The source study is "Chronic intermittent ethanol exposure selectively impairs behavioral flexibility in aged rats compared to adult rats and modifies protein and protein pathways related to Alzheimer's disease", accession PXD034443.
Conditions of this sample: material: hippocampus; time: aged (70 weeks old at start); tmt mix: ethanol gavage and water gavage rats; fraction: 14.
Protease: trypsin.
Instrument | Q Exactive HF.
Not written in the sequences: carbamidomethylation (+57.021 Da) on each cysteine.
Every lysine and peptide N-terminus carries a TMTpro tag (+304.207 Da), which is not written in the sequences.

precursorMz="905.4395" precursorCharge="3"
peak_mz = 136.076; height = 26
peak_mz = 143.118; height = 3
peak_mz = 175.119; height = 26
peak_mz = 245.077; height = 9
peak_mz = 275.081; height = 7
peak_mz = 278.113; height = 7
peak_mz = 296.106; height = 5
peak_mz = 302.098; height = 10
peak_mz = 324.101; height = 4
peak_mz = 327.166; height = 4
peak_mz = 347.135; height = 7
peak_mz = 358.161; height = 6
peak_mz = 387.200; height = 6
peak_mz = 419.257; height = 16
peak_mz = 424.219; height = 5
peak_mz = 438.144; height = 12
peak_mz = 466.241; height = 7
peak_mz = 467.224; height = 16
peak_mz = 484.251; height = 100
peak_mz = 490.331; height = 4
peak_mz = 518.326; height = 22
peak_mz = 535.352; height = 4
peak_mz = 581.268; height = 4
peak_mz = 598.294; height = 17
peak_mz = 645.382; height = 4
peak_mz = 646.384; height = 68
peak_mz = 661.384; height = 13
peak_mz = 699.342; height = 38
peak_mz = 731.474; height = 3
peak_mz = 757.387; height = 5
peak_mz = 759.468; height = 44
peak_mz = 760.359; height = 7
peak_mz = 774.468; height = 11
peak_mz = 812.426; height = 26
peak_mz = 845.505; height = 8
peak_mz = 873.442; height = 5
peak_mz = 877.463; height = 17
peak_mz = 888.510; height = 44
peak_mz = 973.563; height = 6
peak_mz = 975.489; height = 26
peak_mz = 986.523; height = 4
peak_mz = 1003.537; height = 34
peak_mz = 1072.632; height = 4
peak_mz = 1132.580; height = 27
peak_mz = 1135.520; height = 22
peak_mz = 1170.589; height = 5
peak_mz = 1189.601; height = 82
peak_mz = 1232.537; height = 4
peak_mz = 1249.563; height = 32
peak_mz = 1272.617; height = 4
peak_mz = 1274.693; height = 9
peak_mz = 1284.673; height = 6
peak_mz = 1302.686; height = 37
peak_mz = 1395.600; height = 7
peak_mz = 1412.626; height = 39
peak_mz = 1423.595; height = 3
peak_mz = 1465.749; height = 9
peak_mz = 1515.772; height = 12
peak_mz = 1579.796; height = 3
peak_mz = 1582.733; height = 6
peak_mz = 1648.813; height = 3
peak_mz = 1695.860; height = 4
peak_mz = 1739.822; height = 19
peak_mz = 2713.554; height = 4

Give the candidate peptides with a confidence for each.
NVQLEDEGIYNCYITNPPDR 0.99

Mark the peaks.
- Imm-Y, 136.076
- y1, 175.119
- int ED, 245.077
- int NC, 275.081
- int YN, 278.113
- int CY-CO, 296.106
- int DEG, 302.098
- int CY, 324.101
- int LED, 358.161
- y3, 387.200
- b1, 419.257
- int YNC, 438.144
- y4-H2O, 466.241
- y4-NH3, 467.224
- y4, 484.251
- a2, 490.331
- b2, 518.326
- y5-NH3, 581.268
- y5, 598.294
- b3, 646.384
- y6, 699.342
- a4, 731.474
- b4, 759.468
- y7, 812.426
- b5, 888.510
- y8, 975.489
- b6, 1003.537
- b7, 1132.580
- y9, 1135.520
- b8, 1189.601
- y10-NH3, 1232.537
- y10, 1249.563
- a9, 1274.693
- b9-H2O, 1284.673
- b9, 1302.686
- y11-NH3, 1395.600
- y11, 1412.626
- b10, 1465.749
- b11, 1579.796
- y13, 1582.733
- b12, 1739.822

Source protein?
Sodium channel regulatory subunit beta-2 (Scn2b, P54900), residues 116 to 135.

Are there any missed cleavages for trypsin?
Zero missed sites.

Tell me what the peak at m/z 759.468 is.
The peak at m/z 759.468 is assigned to b4, which represents the first 4 residues (NVQL), charge 1+.